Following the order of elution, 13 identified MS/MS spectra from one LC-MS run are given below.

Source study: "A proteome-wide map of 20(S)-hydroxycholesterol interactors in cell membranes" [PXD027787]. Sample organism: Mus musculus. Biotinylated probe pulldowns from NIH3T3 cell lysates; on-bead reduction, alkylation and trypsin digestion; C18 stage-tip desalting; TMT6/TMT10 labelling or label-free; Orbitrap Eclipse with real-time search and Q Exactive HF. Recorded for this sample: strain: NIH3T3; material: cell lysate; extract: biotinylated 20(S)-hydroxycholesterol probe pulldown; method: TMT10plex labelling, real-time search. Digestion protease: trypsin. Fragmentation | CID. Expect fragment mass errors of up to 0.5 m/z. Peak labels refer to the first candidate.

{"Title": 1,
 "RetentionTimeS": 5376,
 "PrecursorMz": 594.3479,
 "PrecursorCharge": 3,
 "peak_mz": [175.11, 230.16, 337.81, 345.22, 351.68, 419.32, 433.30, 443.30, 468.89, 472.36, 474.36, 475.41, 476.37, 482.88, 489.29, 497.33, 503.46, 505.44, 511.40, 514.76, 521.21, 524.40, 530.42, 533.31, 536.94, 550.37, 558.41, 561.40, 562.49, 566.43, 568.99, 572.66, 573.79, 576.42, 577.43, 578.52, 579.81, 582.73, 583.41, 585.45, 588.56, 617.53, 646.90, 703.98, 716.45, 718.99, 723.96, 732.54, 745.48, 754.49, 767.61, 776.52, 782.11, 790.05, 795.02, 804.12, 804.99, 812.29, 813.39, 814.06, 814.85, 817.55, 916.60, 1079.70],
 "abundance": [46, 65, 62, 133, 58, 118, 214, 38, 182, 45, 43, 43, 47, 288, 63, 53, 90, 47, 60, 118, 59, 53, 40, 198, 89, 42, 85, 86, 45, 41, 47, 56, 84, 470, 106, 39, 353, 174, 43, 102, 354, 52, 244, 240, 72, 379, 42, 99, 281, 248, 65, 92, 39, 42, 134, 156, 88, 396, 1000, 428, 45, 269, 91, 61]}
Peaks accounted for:
718.99	y10²⁺
588.56	precursor-H2O³⁺
482.88	b4²⁺
745.48	b9-H2O²⁺
817.55	y7
754.49	b9²⁺
646.90	b7²⁺
703.98	b8²⁺
433.30	b3²⁺
533.31	b5²⁺
582.73	b6²⁺
804.12	b10²⁺
795.02	b10-H2O²⁺
345.22	b1
916.60	y8
573.79	b6-H2O²⁺
716.45	y6
489.29	y4
1079.70	y9
617.53	y5
175.11	y1
Peptide: [TMT6plex]-DK[TMT6plex]YVTVQNTVR (0.99)
Modified residues: a TMT 6/10/11-plex tag on the N-terminus and a TMT 6/10/11-plex tag on K2
Precursor mass error: -1.7 ppm
Bonds covered: 10 of 10

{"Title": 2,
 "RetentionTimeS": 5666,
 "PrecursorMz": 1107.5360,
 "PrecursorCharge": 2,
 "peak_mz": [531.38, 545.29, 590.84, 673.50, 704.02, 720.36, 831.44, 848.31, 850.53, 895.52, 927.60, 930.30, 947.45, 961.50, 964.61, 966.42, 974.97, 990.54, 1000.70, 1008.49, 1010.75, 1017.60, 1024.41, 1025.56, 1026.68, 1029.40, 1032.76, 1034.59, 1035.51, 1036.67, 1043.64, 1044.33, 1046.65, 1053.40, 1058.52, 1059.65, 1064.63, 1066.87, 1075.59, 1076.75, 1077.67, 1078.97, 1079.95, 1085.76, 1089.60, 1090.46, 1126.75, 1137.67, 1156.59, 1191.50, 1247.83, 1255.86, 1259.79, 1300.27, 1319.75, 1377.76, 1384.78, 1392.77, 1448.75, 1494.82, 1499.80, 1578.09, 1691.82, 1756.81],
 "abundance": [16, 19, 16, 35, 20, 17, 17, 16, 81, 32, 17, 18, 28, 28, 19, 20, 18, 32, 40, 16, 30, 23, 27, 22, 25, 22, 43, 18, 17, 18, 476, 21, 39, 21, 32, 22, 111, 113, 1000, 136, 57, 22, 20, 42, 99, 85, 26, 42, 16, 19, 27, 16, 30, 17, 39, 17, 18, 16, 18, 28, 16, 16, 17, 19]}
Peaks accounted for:
1137.67	y7
1319.75	b10
895.52	y5
1494.82	y11
961.50	b7-NH3
1448.75	b11
1691.82	b13
Peptide: [TMT6plex]-DVEM[Oxidation]GNSVIEENEM[Oxidation]K[TMT6plex] (0.90)
Modified residues: a TMT 6/10/11-plex tag on the N-terminus, oxidation on M4, oxidation on M14 and a TMT 6/10/11-plex tag on K15
Precursor mass error: -1.0 ppm
Bonds covered: 5 of 14

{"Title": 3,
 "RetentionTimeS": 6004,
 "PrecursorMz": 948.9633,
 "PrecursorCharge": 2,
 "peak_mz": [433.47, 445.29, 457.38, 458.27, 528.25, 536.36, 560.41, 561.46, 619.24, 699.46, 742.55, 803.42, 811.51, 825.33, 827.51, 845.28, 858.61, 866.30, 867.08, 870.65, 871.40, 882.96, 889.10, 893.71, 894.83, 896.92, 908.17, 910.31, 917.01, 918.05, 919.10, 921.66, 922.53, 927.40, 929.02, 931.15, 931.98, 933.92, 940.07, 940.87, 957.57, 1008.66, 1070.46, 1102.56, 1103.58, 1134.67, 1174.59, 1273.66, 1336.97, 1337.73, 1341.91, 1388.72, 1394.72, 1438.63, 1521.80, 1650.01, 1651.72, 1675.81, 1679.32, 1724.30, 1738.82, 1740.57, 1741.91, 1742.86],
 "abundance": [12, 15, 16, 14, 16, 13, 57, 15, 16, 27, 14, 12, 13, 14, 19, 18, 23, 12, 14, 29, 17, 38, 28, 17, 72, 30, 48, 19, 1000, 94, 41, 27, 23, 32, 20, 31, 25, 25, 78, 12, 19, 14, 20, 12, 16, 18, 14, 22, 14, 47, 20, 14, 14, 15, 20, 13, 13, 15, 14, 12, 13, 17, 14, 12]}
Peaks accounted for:
940.07	precursor-H2O²⁺
560.41	b3
1337.73	y8
699.46	y3
561.46	b3 13C
Peptide: [TMT6plex]-SQDSM[Oxidation]YLQYC[Carbamidomethyl]K[TMT6plex] (0.90)
Modified residues: a TMT 6/10/11-plex tag on the N-terminus, oxidation on M5, carbamidomethylation on C10 and a TMT 6/10/11-plex tag on K11
Precursor mass error: -2.2 ppm
Bonds covered: 2 of 10

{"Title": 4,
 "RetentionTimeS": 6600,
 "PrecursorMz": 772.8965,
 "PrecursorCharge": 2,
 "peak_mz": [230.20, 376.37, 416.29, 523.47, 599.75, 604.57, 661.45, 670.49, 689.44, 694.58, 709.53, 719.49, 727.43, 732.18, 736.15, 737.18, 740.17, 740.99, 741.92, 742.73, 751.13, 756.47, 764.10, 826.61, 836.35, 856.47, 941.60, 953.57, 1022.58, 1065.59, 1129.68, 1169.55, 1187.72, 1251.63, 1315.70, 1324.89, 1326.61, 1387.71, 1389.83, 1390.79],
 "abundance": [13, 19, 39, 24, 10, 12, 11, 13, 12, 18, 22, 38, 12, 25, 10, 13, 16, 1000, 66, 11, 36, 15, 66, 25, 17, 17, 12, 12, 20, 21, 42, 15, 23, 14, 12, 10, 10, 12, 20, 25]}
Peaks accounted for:
764.10	precursor-H2O²⁺
1129.68	y7
416.29	b2
523.47	y2
709.53	y4
1022.58	b7
376.37	y1
1169.55	b8
689.44	b4
Peptide: [TMT6plex]-ADC[Carbamidomethyl]LM[Oxidation]GEFK[TMT6plex] (0.90)
Modified residues: a TMT 6/10/11-plex tag on the N-terminus, carbamidomethylation on C3, oxidation on M5 and a TMT 6/10/11-plex tag on K9
Precursor mass error: +0.3 ppm
Bonds covered: 5 of 8

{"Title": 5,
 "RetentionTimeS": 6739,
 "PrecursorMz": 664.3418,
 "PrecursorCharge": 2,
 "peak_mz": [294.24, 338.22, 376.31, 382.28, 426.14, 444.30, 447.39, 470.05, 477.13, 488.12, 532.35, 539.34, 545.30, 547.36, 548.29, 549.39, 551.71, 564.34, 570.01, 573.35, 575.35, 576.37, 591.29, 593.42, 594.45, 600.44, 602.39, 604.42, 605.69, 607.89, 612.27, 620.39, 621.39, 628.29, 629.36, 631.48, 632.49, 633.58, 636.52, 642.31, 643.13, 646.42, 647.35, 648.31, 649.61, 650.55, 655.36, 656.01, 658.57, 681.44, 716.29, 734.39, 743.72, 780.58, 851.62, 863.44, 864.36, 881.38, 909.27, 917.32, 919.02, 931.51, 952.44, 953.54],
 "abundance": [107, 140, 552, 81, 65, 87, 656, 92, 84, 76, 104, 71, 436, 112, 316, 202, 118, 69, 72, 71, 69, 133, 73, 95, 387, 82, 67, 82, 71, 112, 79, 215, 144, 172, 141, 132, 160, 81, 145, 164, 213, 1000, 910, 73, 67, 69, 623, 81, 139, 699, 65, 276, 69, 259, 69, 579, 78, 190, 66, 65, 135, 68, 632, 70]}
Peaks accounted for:
681.44	y4
447.39	y2
952.44	b9
655.36	precursor-H2O²⁺
863.44	b8-H2O
376.31	y1
594.45	y3
548.29	b5
734.39	b7
780.58	y5
881.38	b8
576.37	y3-H2O
477.13	b4
864.36	b8-H2O 13C
570.01	y9²⁺
953.54	b9 13C
851.62	y6
716.29	b7-H2O
Peptide: [Acetyl]-M[Oxidation]TDAAVSFAK[TMT6plex] (0.99)
Modified residues: acetylation on the N-terminus, oxidation on M1 and a TMT 6/10/11-plex tag on K10
Precursor mass error: -0.1 ppm
Bonds covered: 7 of 9

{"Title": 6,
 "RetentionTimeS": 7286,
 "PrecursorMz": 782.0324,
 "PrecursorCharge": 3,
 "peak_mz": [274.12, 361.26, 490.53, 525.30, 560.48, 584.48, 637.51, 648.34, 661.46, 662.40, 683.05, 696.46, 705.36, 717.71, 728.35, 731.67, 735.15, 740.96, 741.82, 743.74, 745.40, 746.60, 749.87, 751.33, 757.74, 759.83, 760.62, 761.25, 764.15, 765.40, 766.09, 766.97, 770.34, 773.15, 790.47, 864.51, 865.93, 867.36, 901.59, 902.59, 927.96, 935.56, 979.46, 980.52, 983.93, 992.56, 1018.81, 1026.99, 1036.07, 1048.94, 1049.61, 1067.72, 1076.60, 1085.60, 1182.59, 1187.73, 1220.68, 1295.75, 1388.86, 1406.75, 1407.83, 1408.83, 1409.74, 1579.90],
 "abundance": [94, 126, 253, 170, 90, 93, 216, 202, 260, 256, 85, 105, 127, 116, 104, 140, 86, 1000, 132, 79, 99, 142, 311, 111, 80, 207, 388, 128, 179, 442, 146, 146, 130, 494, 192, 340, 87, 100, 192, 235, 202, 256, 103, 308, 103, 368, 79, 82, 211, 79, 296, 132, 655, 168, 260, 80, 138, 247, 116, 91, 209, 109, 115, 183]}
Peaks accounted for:
740.96	b11²⁺
1076.60	b17-H2O²⁺
765.40	y6
992.56	b15²⁺
864.51	y7
980.52	b6
1049.61	y9
1182.59	b8
935.56	y8
1295.75	b9
637.51	y5 or b3
1036.07	b16²⁺
927.96	b14²⁺
648.34	b9²⁺
790.47	b12²⁺
1579.90	b12
525.30	y9²⁺
1085.60	b17²⁺
705.36	b10²⁺
361.26	y3
1409.74	b10
696.46	b10-H2O²⁺
867.36	b5
683.05	y12²⁺
Peptide: [TMT6plex]-DEYDDLSDLNAVQM[Oxidation]ESVR (0.99)
Modified residues: a TMT 6/10/11-plex tag on the N-terminus and oxidation on M14
Precursor mass error: +0.6 ppm
Bonds covered: 11 of 17

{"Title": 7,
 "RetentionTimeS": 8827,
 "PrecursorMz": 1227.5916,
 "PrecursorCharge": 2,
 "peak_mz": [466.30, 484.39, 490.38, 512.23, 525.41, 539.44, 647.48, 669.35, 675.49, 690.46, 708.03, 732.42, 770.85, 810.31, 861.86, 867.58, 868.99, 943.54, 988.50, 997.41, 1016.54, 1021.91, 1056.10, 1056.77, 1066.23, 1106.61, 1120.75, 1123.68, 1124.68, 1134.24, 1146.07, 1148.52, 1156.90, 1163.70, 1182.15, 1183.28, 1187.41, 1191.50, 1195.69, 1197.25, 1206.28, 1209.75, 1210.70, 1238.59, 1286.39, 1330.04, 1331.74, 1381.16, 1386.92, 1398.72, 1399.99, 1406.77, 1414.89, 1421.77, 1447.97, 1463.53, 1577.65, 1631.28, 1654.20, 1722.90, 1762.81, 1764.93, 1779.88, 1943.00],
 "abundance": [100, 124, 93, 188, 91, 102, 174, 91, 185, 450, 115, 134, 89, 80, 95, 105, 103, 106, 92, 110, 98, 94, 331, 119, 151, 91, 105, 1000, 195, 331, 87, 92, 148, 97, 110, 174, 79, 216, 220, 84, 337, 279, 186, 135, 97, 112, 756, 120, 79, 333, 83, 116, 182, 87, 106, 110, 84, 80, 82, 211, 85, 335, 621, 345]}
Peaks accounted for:
1123.68	y10
1331.74	b10
1779.88	y16
690.46	y6
1943.00	y17
1764.93	b14
1398.72	y12
1056.10	y19²⁺
1722.90	y15
1124.68	y10 13C
675.49	b4
647.48	a4
1238.59	y11
732.42	b5
484.39	a3
1056.77	b8
943.54	b7
490.38	y4
1106.61	y10-NH3
Peptide: [TMT6plex]-NPAYGPNIC[Carbamidomethyl]DGNFDTVAMLR (0.99)
Modified residues: a TMT 6/10/11-plex tag on the N-terminus and carbamidomethylation on C9
Precursor mass error: +0.6 ppm
Bonds covered: 10 of 19

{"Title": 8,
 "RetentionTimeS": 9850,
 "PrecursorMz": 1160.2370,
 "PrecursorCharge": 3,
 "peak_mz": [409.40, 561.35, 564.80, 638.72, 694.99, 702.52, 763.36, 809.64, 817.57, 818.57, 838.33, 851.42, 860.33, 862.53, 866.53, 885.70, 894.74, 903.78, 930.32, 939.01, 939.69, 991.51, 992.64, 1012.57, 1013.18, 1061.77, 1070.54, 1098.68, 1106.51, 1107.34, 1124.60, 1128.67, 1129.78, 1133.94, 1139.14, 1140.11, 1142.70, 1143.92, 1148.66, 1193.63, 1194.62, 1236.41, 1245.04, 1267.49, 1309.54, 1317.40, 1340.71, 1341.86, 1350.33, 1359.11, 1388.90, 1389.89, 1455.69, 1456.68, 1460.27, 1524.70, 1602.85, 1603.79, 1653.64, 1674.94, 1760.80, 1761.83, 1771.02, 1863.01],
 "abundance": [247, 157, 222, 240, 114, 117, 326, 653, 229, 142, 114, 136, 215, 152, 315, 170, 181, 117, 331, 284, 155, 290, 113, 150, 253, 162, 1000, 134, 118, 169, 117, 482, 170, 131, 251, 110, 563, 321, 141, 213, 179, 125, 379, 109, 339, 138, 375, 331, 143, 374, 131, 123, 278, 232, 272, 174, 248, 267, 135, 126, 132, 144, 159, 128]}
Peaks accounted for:
1070.54	b15²⁺
809.64	b10²⁺
1128.67	b6
1245.04	b18²⁺
1340.71	y12
1359.11	b20²⁺
1309.54	b19²⁺
930.32	b13-H2O²⁺
1341.86	y12 13C
763.36	y7
991.51	y9
939.01	b13²⁺
1455.69	y13
1603.79	y14 13C
1602.85	y14
409.40	b3²⁺
638.72	b7²⁺
1456.68	y13 13C
817.57	b3
564.80	b6²⁺
860.33	b11²⁺
1193.63	y11
1194.62	y11 13C
1524.70	b23²⁺
1129.78	b6 13C
561.35	y5
862.53	y8
1012.57	b14²⁺
1761.83	y16 13C
818.57	b3 13C
1760.80	y16
1388.90	b8
1389.89	b8 13C
1106.51	y10
702.52	b2
903.78	b12²⁺
694.99	b8²⁺
992.64	y9 13C
Peptide: [TMT6plex]-K[TMT6plex]DDTPLFLNDTSAFDFSDEVSDEGLSR (0.99)
Modified residues: a TMT 6/10/11-plex tag on the N-terminus and a TMT 6/10/11-plex tag on K1
Precursor mass error: +1.8 ppm
Bonds covered: 18 of 26

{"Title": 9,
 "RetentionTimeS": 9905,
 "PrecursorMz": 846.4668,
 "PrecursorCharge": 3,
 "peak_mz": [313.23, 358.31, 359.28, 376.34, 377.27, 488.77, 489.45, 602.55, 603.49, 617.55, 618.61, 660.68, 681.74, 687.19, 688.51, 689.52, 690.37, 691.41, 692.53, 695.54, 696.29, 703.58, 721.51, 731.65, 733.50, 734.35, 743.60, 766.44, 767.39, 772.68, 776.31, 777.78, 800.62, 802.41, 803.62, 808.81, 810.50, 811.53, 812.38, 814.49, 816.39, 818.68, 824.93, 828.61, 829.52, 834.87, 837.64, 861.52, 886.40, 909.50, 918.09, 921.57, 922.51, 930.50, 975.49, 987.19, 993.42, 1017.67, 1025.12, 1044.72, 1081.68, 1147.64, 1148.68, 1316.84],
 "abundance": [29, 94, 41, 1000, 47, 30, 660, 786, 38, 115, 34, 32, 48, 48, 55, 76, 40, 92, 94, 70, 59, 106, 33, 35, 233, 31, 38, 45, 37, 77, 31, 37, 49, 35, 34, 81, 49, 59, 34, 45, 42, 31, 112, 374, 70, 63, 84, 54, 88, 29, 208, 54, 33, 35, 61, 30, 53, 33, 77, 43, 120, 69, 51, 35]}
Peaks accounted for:
376.34	y1
489.45	y2
918.09	b13²⁺
1081.68	b16²⁺
703.58	y4
358.31	y1-H2O
837.64	b5-H2O
1025.12	b15²⁺
1147.64	b7-H2O
861.52	b12²⁺
1148.68	b7-H2O 13C
687.19	y10²⁺
377.27	y1 13C
1044.72	y7
930.50	y6
Peptide: [TMT6plex]-LHDLM[Oxidation]YFNTLNNIDVIK[TMT6plex] (0.99)
Modified residues: a TMT 6/10/11-plex tag on the N-terminus, oxidation on M5 and a TMT 6/10/11-plex tag on K17
Precursor mass error: +0.8 ppm
Bonds covered: 7 of 16

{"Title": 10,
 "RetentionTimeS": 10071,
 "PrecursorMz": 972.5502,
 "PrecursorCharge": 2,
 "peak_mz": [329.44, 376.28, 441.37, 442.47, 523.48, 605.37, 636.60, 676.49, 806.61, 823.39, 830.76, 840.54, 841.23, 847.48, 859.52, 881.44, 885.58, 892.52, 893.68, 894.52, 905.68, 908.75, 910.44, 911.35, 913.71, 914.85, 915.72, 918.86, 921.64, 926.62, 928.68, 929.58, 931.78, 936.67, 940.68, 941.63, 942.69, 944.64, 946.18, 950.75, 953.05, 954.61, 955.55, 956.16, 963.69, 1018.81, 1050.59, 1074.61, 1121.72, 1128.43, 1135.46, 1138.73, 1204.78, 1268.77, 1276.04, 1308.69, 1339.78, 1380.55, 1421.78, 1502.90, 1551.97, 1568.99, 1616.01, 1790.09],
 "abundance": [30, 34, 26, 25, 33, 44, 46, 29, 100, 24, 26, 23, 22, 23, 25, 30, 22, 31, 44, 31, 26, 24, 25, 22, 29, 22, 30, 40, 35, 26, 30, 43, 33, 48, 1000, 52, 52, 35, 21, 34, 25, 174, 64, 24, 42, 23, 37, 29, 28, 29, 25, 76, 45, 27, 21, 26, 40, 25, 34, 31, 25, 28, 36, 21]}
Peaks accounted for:
806.61	y5
1138.73	b8
636.60	y3
605.37	b3
963.69	precursor-H2O²⁺
1339.78	y10
1050.59	y7
1616.01	y12
921.64	y6
1421.78	b11
376.28	y1
523.48	y2
1502.90	y11
329.44	b1
676.49	b4
1121.72	y8
1568.99	b12
1268.77	y9
1308.69	b10
823.39	b5
Peptide: [TMT6plex]-VIYAM[Oxidation]AEDGLLFK[TMT6plex] (0.99)
Modified residues: a TMT 6/10/11-plex tag on the N-terminus, oxidation on M5 and a TMT 6/10/11-plex tag on K13
Precursor mass error: +0.8 ppm
Bonds covered: 11 of 12

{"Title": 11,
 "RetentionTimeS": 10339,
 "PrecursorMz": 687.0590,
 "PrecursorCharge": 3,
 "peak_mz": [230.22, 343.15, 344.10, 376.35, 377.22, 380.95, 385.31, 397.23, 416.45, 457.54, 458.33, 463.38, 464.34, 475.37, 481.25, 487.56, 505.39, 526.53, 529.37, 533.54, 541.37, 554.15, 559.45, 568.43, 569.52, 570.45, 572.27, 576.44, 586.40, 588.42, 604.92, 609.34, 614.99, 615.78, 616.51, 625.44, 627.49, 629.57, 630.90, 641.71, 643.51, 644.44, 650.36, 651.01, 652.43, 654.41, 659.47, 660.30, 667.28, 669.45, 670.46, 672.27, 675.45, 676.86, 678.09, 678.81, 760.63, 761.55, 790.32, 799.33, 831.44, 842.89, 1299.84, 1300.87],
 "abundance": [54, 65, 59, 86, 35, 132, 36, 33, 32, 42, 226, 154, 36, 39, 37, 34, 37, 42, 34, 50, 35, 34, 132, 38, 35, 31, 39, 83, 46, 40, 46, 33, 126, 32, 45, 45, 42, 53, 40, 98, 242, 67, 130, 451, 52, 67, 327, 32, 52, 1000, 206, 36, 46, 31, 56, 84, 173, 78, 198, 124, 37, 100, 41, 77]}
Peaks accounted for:
790.32	b14-H2O²⁺
760.63	y5
463.38	y2
380.95	y5²⁺
559.45	y3-NH3
650.36	b11²⁺
614.99	b10²⁺
799.33	b14²⁺
842.89	b15²⁺
641.71	b11-H2O²⁺
376.35	y1
576.44	y3
761.55	y5 13C
533.54	b9²⁺
616.51	b4-H2O
526.53	y8²⁺
1299.84	b11
831.44	y6
464.34	y2 13C
529.37	b3-H2O
416.45	y6²⁺
Peptide: [TMT6plex]-FLGSGGFIGYAPSLSK[TMT6plex] (0.90)
Modified residues: a TMT 6/10/11-plex tag on the N-terminus and a TMT 6/10/11-plex tag on K16
Precursor mass error: -0.2 ppm
Bonds covered: 7 of 15

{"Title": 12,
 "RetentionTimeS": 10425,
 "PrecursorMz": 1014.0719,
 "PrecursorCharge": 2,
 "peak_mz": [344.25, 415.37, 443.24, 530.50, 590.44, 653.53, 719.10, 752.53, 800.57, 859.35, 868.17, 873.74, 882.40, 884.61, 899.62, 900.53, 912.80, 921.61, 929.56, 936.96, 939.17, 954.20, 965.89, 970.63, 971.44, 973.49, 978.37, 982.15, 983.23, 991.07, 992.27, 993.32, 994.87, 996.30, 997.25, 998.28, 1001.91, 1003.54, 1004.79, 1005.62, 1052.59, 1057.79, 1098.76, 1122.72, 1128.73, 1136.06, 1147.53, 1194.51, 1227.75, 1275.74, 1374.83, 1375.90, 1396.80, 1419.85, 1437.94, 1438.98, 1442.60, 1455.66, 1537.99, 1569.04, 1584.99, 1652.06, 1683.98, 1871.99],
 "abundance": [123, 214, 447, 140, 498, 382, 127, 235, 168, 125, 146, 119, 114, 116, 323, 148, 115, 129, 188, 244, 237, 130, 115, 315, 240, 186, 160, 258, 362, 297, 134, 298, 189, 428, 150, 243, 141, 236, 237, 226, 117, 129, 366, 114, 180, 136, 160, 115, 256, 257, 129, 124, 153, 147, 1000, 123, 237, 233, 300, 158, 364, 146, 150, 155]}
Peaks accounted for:
1437.94	y10
590.44	b3
443.24	b2
653.53	y3
1098.76	y7
1584.99	y11
899.62	y5
970.63	y6
1537.99	b11
1275.74	b9
1227.75	y8
971.44	y6 13C
752.53	y4
415.37	a2
929.56	b6
1128.73	b8
800.57	b5
1683.98	y12
900.53	y5 13C
1419.85	y10-H2O
1652.06	b12
1374.83	b10
1057.79	b7
1375.90	b10 13C
1438.98	y10 13C
344.25	b1
Peptide: [TMT6plex]-NVFPLEQAFVYNK[TMT6plex] (0.99)
Modified residues: a TMT 6/10/11-plex tag on the N-terminus and a TMT 6/10/11-plex tag on K13
Precursor mass error: -0.0 ppm
Bonds covered: 11 of 12

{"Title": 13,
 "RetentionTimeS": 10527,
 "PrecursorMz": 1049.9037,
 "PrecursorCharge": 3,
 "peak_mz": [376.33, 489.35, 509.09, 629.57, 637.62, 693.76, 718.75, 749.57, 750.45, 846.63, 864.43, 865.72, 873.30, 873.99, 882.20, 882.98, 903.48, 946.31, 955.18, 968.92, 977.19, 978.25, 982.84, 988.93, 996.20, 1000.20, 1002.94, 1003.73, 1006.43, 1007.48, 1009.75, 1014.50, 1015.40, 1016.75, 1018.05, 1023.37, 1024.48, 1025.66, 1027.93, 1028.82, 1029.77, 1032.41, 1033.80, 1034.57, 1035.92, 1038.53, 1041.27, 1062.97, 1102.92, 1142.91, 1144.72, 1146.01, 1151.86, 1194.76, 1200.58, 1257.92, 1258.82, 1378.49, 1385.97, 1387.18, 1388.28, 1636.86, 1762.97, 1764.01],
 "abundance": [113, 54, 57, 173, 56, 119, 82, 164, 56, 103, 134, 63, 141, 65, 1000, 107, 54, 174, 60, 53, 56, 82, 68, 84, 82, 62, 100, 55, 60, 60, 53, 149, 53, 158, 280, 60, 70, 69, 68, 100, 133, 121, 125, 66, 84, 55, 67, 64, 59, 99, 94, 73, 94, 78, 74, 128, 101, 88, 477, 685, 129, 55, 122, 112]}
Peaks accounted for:
882.20	y13²⁺
1387.18	b22²⁺
1385.97	b10
946.31	y14²⁺
629.57	b9²⁺
749.57	y4
1016.75	b7
1257.92	b9
1762.97	y13
693.76	b10²⁺
376.33	y1
1764.01	y13 13C
846.63	b5
1258.82	b9 13C
1002.94	y15²⁺
1142.91	b18²⁺ or y18-H2O²⁺
1151.86	y18²⁺
1144.72	b8
1194.76	y8
1024.48	y6
1062.97	b17²⁺
750.45	y4 13C
Peptide: [TMT6plex]-IYIVQGLQLQPQDNNGLC[Carbamidomethyl]DPYIK[TMT6plex] (0.99)
Modified residues: a TMT 6/10/11-plex tag on the N-terminus, carbamidomethylation on C18 and a TMT 6/10/11-plex tag on K23
Precursor mass error: +1.7 ppm
Bonds covered: 9 of 22